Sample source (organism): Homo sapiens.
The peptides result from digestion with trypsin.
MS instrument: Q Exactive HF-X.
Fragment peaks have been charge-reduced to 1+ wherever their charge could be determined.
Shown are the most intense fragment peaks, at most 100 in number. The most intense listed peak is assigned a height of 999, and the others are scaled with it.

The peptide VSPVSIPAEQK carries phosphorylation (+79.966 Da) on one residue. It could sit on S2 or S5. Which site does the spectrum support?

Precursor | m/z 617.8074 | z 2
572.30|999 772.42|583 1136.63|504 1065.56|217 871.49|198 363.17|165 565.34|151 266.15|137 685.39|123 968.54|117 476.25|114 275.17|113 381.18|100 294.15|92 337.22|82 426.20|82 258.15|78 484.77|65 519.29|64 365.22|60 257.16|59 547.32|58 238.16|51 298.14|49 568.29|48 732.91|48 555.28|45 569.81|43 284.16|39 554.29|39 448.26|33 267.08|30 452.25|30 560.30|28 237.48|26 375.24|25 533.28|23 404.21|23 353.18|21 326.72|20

The signal assigned to y7 at 772.42, y8 at 871.49 and y9 at 968.54 is compatible with S2 and not with S5. The peptide is VS[+79.9663]PVSIPAEQK, with the modification on S2.

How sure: very strong, 99%
Peaks accounted for:
| m/z | ion |
|---|---|
| 275.17 | y2 |
| 404.21 | y3 |
| 572.30 | y5 |
| 685.39 | y6 |
| 772.42 | y7 |
| 871.49 | y8 |
| 968.54 | y9 |
| 484.77 | y9²⁺ |
| 267.08 | b2 |
| 257.16 | y2-H2O |
| 258.15 | y2-NH3 |
| 554.29 | y5-H2O |
| 555.28 | y5-NH3 |
| 519.29 | y10-H3PO4²⁺ |
| 266.15 | b3-H3PO4 |
| 365.22 | b4-H3PO4 |
| 452.25 | b5-H3PO4 |
| 565.34 | b6-H3PO4 |
| 284.16 | internal PVS |
| 298.14 | internal PAE |
| 426.20 | internal PAEQ |